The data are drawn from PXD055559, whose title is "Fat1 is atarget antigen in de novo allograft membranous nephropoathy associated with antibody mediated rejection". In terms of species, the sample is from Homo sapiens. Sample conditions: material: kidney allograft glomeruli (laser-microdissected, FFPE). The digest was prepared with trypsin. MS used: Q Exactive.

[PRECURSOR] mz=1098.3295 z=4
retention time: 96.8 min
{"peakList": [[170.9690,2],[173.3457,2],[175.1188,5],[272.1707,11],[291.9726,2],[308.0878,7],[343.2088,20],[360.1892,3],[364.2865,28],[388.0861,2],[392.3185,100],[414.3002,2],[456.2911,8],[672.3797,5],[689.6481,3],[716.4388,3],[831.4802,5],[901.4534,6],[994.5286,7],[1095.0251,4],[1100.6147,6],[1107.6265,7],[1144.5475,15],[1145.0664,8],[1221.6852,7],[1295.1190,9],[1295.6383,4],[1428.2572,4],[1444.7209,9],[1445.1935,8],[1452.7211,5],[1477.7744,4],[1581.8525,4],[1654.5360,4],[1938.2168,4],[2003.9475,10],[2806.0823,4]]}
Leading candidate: (+57.02)-SFGSAVITHNFSNHWIFWVGPFIGGALAVLIYDFILAPR (prob. 15%); else SFGSAVITH(+57.02)NFSNHWIFWVGPFIGGALAVLIYDFILAPR (prob. 10%); else SFGSAVITHNFSNH(+57.02)WIFWVGPFIGGALAVLIYDFILAPR (prob. 5%)
Same sequence; the site is what is uncertain.
Annotated peaks for the first candidate: y1 at 175.12, y2 at 272.17, y3 at 343.21, y4 at 456.29, y6 at 716.44, y7 at 831.48, b23^3 at 901.45, y8 at 994.53, b18^2 at 1095.03, y9 at 1107.63, b19^2 at 1144.55, b22^2 at 1295.12